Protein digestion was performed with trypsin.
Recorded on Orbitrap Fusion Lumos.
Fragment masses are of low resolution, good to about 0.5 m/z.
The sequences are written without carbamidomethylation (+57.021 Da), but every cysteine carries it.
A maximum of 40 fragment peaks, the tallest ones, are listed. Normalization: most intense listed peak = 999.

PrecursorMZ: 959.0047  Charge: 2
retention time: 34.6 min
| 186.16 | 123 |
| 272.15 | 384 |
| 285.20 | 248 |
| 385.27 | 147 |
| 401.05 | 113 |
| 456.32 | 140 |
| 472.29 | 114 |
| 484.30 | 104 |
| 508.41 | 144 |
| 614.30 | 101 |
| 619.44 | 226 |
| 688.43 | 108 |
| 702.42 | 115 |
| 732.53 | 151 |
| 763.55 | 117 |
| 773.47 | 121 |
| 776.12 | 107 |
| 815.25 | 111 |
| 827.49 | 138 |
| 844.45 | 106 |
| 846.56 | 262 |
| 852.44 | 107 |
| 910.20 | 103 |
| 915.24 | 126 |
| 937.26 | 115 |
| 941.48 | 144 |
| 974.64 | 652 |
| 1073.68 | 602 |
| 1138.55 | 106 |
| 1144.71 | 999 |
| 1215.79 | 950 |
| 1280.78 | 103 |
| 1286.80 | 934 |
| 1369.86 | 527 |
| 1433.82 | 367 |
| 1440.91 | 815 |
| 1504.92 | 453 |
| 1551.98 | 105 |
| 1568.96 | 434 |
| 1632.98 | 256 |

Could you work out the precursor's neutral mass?
The expression (m/z − 1.00728) × 2 evaluates to 1915.995 Da.

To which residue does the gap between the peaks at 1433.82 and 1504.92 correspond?
They sit 71.10 apart, and that matches alanine (A) (residue mass 71.04).

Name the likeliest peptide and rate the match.
1. NAVQAM[+15.9949]AAAVQNLYAIPR (secure)

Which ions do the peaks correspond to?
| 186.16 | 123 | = b2
| 272.15 | 384 | = y2
| 285.20 | 248 | = b3
| 385.27 | 147 | = y3 or a4
| 401.05 | 113 | = ?
| 456.32 | 140 | = y4
| 472.29 | 114 | = ?
| 484.30 | 104 | = b5
| 508.41 | 144 | = ?
| 614.30 | 101 | = b6-NH3
| 619.44 | 226 | = y5
| 688.43 | 108 | = ?
| 702.42 | 115 | = b7
| 732.53 | 151 | = y6
| 763.55 | 117 | = ?
| 773.47 | 121 | = b8
| 776.12 | 107 | = ?
| 815.25 | 111 | = ?
| 827.49 | 138 | = b9-NH3
| 844.45 | 106 | = b9
| 846.56 | 262 | = y7
| 852.44 | 107 | = ?
| 910.20 | 103 | = ?
| 915.24 | 126 | = ?
| 937.26 | 115 | = ?
| 941.48 | 144 | = ?
| 974.64 | 652 | = y8
| 1073.68 | 602 | = y9
| 1138.55 | 106 | = ?
| 1144.71 | 999 | = y10
| 1215.79 | 950 | = y11
| 1280.78 | 103 | = b13-H2O
| 1286.80 | 934 | = y12
| 1369.86 | 527 | = ?
| 1433.82 | 367 | = y13
| 1440.91 | 815 | = ?
| 1504.92 | 453 | = y14
| 1551.98 | 105 | = ?
| 1568.96 | 434 | = ?
| 1632.98 | 256 | = y15

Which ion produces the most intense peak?
What appears at m/z 1144.71 is y10, namely the last 10 residues (AVQNLYAIPR), charge 1+.